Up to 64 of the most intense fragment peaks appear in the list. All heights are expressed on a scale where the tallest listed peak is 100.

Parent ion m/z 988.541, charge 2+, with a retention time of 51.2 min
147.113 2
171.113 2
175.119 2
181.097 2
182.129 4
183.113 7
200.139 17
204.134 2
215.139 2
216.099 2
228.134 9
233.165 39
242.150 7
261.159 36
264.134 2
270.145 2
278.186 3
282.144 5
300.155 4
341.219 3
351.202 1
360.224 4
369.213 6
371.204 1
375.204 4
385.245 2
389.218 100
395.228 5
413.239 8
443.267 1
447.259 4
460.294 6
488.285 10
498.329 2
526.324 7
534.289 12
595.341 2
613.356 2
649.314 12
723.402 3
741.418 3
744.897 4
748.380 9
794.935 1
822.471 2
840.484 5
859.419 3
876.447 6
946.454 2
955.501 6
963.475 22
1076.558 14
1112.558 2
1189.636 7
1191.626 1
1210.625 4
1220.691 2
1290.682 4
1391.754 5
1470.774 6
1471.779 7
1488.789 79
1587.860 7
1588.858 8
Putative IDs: {"FIQVPTTLLSQVDSSVGGK": "firm"}
Modified residues: none
Chemical formula: C88H146N22O29
Calculated mass: 1975.0626 Da
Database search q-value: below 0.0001
What each peak is: 389.218 b3, 1488.789 y15, 233.165 a2, 261.159 b2, 963.475 y10, 200.139 int QV-CO, 1076.558 y11, 649.314 y7, 534.289 y6, 488.285 b4, 228.134 int QV, 748.380 y8, 413.239 int PTTL, 1588.858 y16 M+1, 526.324 int PTTLL, 1189.636 y12, 242.150 int IQ, 1471.779 y15-H2O M+1, 1587.860 y16, 876.447 y9, 460.294 a4, 1470.774 y15-H2O, 282.144 int PTT-H2O, 360.224 y4, 447.259 y5, 1290.682 y13, 744.897 y15^2, 300.155 int PTT, 341.219 int IQV, 859.419 y9-NH3, 613.356 int PTTLLS, 204.134 y2, 147.113 y1, 215.139 int TL, 946.454 y10-NH3, 216.099 int SQ, 371.204 b3-H2O

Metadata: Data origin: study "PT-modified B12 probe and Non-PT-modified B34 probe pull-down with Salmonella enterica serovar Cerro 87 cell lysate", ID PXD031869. Sample organism: Salmonella enterica subsp. enterica serovar Cerro. The sample: strain: Cerro 87; material: cell lysate pull-down; medium: LB; treatment: PT-modified DNA probe B12 pull-down. Digestion enzyme: trypsin. Acquisition instrument: Q Exactive.